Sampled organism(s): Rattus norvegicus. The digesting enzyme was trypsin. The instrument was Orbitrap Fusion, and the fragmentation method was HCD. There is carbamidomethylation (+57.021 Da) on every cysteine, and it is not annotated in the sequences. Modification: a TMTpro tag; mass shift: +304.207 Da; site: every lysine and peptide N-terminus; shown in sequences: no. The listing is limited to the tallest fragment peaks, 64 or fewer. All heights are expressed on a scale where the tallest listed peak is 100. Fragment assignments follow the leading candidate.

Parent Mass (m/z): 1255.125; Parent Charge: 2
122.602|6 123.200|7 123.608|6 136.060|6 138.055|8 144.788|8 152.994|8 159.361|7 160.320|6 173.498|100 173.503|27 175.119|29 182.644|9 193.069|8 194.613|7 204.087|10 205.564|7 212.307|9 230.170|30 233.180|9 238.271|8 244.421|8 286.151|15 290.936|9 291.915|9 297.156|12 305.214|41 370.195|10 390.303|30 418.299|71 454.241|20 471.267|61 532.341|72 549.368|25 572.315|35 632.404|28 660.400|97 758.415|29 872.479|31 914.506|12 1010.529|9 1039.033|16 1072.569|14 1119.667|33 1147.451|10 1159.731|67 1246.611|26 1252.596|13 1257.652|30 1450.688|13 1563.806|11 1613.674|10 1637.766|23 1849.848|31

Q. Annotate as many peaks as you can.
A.
ion	m/z
y1	175.119
y4	471.267
y5	572.315
y7	758.415
y9	914.506
y11	1072.569
y14	1257.652
y17	1637.766
y19	1849.848
b1	418.299
b2	532.341
b3	660.400
b5	872.479
b8	1252.596
y2-NH3	286.151
y4-NH3	454.241
a1	390.303
a3	632.404
p-NH3++	1246.611
internal PAQ	297.156
cleaved tag	305.214

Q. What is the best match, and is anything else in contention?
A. LNQPDCGYGAGGTGVSVTPAQR
Conf.: very high, 99%
Close rivals: none